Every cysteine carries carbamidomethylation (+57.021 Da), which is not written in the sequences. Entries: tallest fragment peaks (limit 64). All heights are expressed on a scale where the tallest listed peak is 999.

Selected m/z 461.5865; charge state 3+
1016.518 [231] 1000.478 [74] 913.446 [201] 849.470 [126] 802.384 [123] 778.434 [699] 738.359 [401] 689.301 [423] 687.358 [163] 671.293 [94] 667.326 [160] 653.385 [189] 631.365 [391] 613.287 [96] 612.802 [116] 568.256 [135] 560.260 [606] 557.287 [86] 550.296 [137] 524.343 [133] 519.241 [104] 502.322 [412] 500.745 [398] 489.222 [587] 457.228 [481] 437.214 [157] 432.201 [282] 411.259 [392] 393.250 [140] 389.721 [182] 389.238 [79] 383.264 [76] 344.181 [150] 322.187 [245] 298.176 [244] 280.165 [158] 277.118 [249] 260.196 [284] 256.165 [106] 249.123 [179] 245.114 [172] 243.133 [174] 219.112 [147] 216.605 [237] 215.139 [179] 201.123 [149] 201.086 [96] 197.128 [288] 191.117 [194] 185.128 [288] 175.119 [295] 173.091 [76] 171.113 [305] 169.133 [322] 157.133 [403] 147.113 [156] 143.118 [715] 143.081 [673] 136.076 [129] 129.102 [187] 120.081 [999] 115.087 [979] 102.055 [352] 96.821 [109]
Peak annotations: 175.119 y1 +R, 432.201 y3 +PC, 216.605 y3++, 489.222 y4 +G, 245.114 y4++, 560.260 y5 +A, 689.301 y6 +E, 802.384 y7 +I, 1016.518 y9 +TL, 171.113 b2 +AV, 671.293 y6-H2O, 143.118 a2, 280.165 int(PVT-H2O), 298.176 int(PVT), 411.259 int(PVTL), 524.343 int(PVTLI), 653.385 int(PVTLIE), 102.055 imm. E
Sequences that fit:
* AVPVTLIEAGPCR [99%]
Chemical formula: C60H103N17O18S; Share of listed intensity explained: 32%; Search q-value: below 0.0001; Measured neutral mass: 1381.738 Da
Likely co-fragmented peptide: AAFEIELK (2+, m/z 460.76): 143.081 b2, 147.113 y1, 260.196 y2, 389.238 y3, 502.322 y4, 631.365 y5, 778.434 y6, 849.470 y7

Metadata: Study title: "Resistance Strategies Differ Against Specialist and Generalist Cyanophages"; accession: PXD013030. Recorded for this sample: organism: Synechococcus; treatment: cyanophage infection. For digestion, trypsin was used. Spectra from Q Exactive, fragmentation method HCD.